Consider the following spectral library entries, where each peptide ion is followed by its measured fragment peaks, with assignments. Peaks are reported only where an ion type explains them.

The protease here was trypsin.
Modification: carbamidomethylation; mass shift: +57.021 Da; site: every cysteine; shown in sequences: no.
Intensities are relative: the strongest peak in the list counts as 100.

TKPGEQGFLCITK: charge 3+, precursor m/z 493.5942
	102.055 | 5% = immonium E
	120.081 | 32% = immonium F
	129.102 | 100% = y1-H2O
	130.086 | 7% = y1-NH3
	133.043 | 6% = immonium C(cam)
	147.113 | 13% = y1
	212.139 | 8% = b2-H2O
	230.150 | 16% = b2
	248.160 | 17% = y2
	284.124 | 15% = internal PGE
	361.244 | 7% = y3
	375.169 | 3% = internal CIT
	387.205 | 4% = internal LCI
	469.200 | 3% = internal PGEQG
	521.274 | 19% = y4
	625.311 | 3% = y11(2+)
	634.359 | 19% = y5
	698.345 | 3% = b7
	781.428 | 6% = y6
	838.449 | 14% = y7
	845.417 | 2% = b8
	949.479 | 3% = y8-NH3
	1152.573 | 3% = y10
Chance of being right: 99%